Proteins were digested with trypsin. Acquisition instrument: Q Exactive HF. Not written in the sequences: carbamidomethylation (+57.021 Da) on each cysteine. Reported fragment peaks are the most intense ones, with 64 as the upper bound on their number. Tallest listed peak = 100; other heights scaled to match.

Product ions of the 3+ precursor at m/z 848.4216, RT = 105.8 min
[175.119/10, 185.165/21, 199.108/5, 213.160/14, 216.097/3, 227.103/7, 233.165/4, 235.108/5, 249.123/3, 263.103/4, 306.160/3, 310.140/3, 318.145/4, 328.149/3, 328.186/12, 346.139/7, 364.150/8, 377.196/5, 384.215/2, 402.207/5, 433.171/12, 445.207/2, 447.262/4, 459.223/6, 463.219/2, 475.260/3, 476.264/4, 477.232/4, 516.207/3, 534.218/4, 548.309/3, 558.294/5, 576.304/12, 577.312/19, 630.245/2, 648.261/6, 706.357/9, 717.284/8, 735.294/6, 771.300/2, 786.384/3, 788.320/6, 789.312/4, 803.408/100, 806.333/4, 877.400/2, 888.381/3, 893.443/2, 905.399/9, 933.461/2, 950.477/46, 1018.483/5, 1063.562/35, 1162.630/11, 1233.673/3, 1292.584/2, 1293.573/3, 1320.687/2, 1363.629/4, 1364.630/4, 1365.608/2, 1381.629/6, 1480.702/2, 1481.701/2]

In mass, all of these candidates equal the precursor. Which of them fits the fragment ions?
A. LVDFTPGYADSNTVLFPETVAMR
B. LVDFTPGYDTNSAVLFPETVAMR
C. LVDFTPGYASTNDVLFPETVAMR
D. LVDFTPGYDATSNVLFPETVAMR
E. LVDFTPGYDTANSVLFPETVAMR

Option B.

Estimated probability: 99%
Interpreted peaks: 175.119 is y1, 306.160 is y2, 377.196 is y3, 476.264 is y4, 577.312 is y5, 706.357 is y6, 803.408 is y7, 402.207 is y7++, 950.477 is y8, 1063.562 is y9, 1162.630 is y10, 1233.673 is y11, 1320.687 is y12, 213.160 is b2, 328.186 is b3, 475.260 is b4, 576.304 is b5, 893.443 is b8, 1381.629 is b13, 1480.702 is b14, 786.384 is y7-NH3, 558.294 is b5-H2O, 1292.584 is b12-H2O, 1293.573 is b12-NH3, 1363.629 is b13-H2O, 185.165 is a2, 447.262 is a4, 548.309 is a5, 199.108 is int TP, 216.097 is int TN, 227.103 is int PE, 235.108 is int DF-CO, 249.123 is int FT, 263.103 is int DF, 310.140 is int PET-H2O, 318.145 is int PGY, 328.149 is int PET, 346.139 is int DFT-H2O, 364.150 is int DFT, 433.171 is int PGYD, 463.219 is int VDFT, 534.218 is int PGYDT, 648.261 is int PGYDTN, 1364.630 is b13-H2O isotope, 1481.701 is b14 isotope